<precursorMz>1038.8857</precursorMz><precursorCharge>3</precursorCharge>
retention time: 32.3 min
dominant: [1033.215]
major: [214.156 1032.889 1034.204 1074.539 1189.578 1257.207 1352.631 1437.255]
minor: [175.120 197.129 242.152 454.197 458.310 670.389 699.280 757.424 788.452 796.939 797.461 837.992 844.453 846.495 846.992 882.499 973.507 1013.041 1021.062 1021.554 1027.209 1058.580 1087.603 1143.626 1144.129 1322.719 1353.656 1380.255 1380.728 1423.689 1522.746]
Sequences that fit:
1. QINDMGGILGRPVKLVAYDTESSPDVALR, 99%
Modifications: none
Precursor error: +5.6 ppm
Bonds covered: 17 of 28
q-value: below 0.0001
Protein: ABC transporter substrate-binding protein (C3Y92_03120, A0A4P6HHN4)
Position in protein: 57-85
Neutral mass: 3113.635 Da
Order taken from the database: Q1-I2, G6-I8, L9-G10, R11-L15, P24-D25, V26-L28
Ion assignments:
- y1, 175.120
- internal PV, 197.129
- a2, 214.156
- b2, 242.152
- b4-NH3, 454.197
- y4, 458.310
- y6, 670.389
- b7-NH3, 699.280
- y7, 757.424
- b15-NH3++, 788.452
- b15++, 796.939
- b16-NH3++, 837.992
- y8, 844.453
- b16++, 846.495
- b16++ isotope, 846.992
- y9, 973.507
- b19++, 1021.062
- prec-H2O+++, 1032.889
- prec-NH3+++, 1033.215
- y19++, 1058.580
- y10, 1074.539
- y21++, 1143.626
- y21++ isotope, 1144.129
- y11, 1189.578
- y24++, 1257.207
- y25++, 1322.719
- y12, 1352.631
- y26++, 1380.255
- y13, 1423.689
- y27++, 1437.255
- y14, 1522.746

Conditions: Sample details: material: cells; genotype: wild type; treatment: electron donor: ethanol; dose: 20 mM; medium: sulfate basal medium with cobalt and vitamin B12; time: mid-exponential phase. The enzyme used for digestion was trypsin. Peptides were fragmented with HCD and the spectra were recorded on Orbitrap Exploris 480.